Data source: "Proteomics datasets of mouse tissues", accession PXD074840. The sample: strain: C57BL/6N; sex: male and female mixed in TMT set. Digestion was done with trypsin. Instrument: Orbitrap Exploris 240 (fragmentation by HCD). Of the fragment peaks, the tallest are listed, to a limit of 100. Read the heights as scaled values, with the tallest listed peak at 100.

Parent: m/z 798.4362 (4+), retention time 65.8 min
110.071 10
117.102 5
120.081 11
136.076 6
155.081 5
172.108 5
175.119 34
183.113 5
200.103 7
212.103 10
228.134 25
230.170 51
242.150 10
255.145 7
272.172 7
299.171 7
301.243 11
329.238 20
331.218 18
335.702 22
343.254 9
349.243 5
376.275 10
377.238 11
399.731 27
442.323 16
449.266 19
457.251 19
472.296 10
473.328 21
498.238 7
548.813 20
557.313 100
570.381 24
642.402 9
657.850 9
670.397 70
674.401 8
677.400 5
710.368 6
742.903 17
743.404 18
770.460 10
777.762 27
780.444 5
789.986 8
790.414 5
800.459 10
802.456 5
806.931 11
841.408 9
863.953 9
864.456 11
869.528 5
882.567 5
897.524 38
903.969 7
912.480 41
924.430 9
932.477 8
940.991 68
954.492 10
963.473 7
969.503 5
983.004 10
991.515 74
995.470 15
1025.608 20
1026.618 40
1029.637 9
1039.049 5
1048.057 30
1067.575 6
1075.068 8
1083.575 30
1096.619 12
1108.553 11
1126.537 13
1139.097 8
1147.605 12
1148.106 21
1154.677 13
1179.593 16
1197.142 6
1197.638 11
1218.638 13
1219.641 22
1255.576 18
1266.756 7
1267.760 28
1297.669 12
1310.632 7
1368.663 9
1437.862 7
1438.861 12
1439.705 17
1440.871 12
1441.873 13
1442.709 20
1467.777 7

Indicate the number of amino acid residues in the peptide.
Number of residues: 27.

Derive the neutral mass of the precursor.
Taking the proton mass 1.00728 off the m/z and then multiplying by 4 gives 3189.716 Da.

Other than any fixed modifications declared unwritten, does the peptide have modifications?
Yes. Present: a TMT 6/10/11-plex tag on the N-terminus.

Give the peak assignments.
y_1 +R: 175.12
y_4 +PNA: 457.25
y_11^2+: 657.85
y_13^2+ +GI: 742.90
y_14^2+ +Q: 806.93
y_15^2+ +N: 863.95
y_16^2+ +P: 912.48
y_17^2+ +G: 940.99
y_18^2+ +T: 991.52
y_19^2+ +L: 1048.06
y_20^2+ +A: 1083.58
y_21^2+ +Q: 1147.61
y_22^2+ +V: 1197.14
b_1 +[+229.1629]-T: 331.22
b_3 +PE: 557.31
b_4 +I: 670.40
b_6 +QV: 897.52
b_8 +QA: 1096.62
y_6-NH3: 710.37
y_7-NH3: 841.41
y_8-NH3: 954.49
y_9-NH3: 1067.58
y_11-NH3: 1297.67
y_13-NH3: 1467.78
y_16-NH3^2+: 903.97
y_17-NH3^2+: 932.48
y_18-NH3^2+: 983.00
y_19-H2O^2+: 1039.05
y_20-NH3^2+: 1075.07
y_21-NH3^2+: 1139.10
b_5-H2O: 780.44
a_4: 642.40
a_6: 869.53
internal GP: 155.08
internal QA-CO: 172.11
internal QA: 200.10
internal PN: 212.10
internal QV: 228.13
internal IQ: 242.15
internal VQA: 299.17
whole tag: 230.17
y_13^2+ isotope: 743.40
y_15^2+ isotope: 864.46
y_21^2+ isotope: 1148.11
y_22^2+ isotope: 1197.64

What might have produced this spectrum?
[+229.1629]-TPEIQVQALTGPNQGITEILMNRPNAR (99%)

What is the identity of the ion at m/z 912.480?
At m/z 912.480 the ion is y_16^2+, which denotes the last 16 residues (PNQGITEILMNRPNAR), charge 2+.

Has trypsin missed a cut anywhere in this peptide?
It has none.